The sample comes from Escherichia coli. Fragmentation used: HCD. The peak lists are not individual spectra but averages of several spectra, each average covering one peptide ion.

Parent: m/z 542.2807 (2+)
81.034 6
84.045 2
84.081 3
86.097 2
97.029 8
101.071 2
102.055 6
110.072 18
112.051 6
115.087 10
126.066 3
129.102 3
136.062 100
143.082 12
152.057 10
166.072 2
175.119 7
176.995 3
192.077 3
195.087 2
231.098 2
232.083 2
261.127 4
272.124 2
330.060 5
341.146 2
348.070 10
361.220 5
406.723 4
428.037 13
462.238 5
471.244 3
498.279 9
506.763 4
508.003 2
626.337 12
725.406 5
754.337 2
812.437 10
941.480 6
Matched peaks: 84.045 is immonium E-H2O, 101.071 is immonium Q, 102.055 is immonium E, 110.072 is immonium H, 115.087 is a2, 143.082 is b2, 175.119 is y1, 272.124 is b3, 341.146 is b4-H2O, 361.220 is y3, 406.723 is y7^2+, 462.238 is y8-H2O^2+, 471.244 is y8^2+, 498.279 is y4, 506.763 is y9^2+, 626.337 is y5, 725.406 is y6, 812.437 is y7, 941.480 is y8
Best candidate: AAESVQHSVR, probability 0.99
Theoretical neutral mass: 1082.5469 Da
Bonds covered: 8 of 9
Residues whose order the peaks leave open: S8-V9